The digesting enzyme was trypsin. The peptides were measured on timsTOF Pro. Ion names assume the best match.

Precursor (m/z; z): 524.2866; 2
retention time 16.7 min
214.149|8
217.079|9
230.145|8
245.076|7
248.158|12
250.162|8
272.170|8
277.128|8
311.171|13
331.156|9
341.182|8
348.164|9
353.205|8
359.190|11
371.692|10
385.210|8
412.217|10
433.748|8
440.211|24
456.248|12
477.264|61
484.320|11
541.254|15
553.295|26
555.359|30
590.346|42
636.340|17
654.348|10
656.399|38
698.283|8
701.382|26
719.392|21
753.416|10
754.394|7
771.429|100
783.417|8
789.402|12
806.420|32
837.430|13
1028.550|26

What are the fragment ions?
{"SE internal": 217.079, "y2-H2O": 230.145, "y2": 248.158, "b3-H2O": 311.171, "TQT internal": 331.156, "y3-NH3": 359.190, "b4-H2O": 440.211, "y4": 477.264, "b5-H2O": 553.295, "y5": 590.346, "b6-H2O": 654.348, "y6-H2O": 701.382, "y6": 719.392, "y7": 806.420}

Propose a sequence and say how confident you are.
QLSEITQTK (confidence 0.99)

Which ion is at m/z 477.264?
The signal at m/z 477.264 is annotated y4: the last 4 residues (TQTK), charge 1+.

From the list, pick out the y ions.
y2, y4, y5, y6 and y7.

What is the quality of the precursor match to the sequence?
Theoretical m/z = 524.2877, thus error = -2.0 ppm.

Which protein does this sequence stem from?
Complement component C9 (c9, A0A6P6K562, Carassius auratus), residues 337 to 345.